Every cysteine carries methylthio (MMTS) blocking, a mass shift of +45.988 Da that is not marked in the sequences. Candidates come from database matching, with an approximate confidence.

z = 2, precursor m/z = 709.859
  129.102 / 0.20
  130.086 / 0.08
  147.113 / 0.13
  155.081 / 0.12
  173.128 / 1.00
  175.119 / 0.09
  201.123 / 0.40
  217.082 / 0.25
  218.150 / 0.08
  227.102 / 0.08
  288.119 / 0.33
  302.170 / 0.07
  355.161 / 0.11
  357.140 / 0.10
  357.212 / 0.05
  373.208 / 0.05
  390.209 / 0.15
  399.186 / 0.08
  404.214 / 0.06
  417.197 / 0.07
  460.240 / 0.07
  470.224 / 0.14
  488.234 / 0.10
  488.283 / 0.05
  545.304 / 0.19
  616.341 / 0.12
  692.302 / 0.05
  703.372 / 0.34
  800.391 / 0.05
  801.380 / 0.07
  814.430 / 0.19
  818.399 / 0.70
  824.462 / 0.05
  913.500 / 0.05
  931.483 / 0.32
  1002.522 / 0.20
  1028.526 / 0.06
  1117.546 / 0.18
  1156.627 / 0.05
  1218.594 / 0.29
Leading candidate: SITDAIDSAGNQVK
Confidence: 99%
Elemental formula: C58H99N17O24 | Matched intensity: 81% | From protein: Rhodanese domain-containing protein (AXG93_4295s1340, A0A176WAV0) | Order taken from the database: S1-I2, N11-V13
Assigned peaks: y1-H2O+ (129.102) | y1-NH3+ (130.086) | y1+ (147.113) | a2+ (173.128) | b2+ (201.123) | int. TD (217.082) | int. TDA (288.119) | b3+ (302.170) | y3-NH3+ (357.212) | b4-H2O+ (399.186) | b4+ (417.197) | a5+ (460.240) | b5-H2O+ (470.224) | b5+ (488.234) | y4+ (488.283) | y5+ (545.304) | y6+ (616.341) | y7+ (703.372) | y8-H2O+ (800.391) | y8-NH3+ (801.380) | y8+ (818.399) | y9+ (931.483) | y10+ (1002.522) | y11+ (1117.546) | y12+ (1218.594)

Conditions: The sample was obtained from Marchantia polymorpha. Digestion protease: trypsin. Measured on Orbitrap Exploris 480 (HCD).